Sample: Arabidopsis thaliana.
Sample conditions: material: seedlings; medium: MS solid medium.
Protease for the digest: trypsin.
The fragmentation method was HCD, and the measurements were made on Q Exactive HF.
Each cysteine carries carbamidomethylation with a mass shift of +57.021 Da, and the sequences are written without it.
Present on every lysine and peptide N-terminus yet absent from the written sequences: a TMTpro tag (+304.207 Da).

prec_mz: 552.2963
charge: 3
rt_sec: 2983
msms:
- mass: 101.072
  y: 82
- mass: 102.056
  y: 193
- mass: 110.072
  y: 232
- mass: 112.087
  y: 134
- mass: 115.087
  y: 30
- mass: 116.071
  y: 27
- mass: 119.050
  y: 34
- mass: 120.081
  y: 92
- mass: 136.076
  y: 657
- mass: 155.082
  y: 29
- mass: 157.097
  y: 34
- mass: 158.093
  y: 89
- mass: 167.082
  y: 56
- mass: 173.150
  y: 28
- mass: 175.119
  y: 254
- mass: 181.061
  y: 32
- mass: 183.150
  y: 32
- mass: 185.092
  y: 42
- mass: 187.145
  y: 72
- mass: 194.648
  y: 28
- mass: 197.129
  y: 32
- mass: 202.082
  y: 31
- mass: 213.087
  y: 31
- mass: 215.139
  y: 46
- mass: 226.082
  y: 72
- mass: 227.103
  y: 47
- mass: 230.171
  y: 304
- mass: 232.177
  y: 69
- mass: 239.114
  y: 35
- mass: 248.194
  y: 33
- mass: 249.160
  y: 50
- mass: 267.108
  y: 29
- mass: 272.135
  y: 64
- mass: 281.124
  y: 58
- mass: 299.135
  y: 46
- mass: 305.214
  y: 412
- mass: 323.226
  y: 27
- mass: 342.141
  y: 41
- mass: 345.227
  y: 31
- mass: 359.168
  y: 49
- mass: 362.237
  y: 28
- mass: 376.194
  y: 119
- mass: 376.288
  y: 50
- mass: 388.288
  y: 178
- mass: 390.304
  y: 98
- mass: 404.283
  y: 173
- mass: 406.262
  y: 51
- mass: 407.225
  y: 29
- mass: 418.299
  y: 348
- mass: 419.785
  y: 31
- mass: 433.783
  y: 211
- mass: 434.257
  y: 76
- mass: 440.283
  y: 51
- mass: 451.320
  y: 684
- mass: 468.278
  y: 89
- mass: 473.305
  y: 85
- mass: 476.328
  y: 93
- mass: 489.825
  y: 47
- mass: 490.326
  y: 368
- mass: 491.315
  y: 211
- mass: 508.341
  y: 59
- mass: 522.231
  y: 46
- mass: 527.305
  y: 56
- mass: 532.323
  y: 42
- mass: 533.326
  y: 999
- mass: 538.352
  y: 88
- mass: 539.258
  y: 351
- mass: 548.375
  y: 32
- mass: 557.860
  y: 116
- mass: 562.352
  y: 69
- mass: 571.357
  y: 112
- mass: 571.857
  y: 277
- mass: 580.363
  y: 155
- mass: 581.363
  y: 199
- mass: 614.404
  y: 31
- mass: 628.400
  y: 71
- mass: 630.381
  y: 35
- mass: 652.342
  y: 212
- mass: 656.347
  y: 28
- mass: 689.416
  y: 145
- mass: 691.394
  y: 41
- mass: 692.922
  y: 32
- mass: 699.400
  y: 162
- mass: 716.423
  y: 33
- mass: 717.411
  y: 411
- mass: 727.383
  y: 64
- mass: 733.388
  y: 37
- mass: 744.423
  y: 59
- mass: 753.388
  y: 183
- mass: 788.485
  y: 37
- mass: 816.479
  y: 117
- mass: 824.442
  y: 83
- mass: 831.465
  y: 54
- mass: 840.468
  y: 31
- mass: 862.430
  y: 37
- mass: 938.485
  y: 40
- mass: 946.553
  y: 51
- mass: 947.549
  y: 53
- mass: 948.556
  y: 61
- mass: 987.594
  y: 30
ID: LDPSNATLYSNR
Estimated confidence: confident
PTMs: only the fixed ones
Intensity explained: 43%
Backbone bonds with an ion: 9 of 11
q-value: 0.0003
Observed mass: 1653.867 Da
Residues the ladder does not order: N5-A6, S10-N11
Annotation: 175.12 = y1, 376.19 = y3, 539.26 = y4, 652.34 = y5, 753.39 = y6, 418.30 = b1, 533.33 = b2, 630.38 = b3, 717.41 = b4, 158.09 = y1-NH3, 272.14 = y2-NH3, 359.17 = y3-NH3, 522.23 = y4-NH3, 699.40 = b4-H2O, 390.30 = a1, 689.42 = a4, 281.12 = internal PSN-H2O, 299.14 = internal PSN, 112.09 = R-NH3 immonium, 136.08 = Y immonium, 305.21 = cleaved tag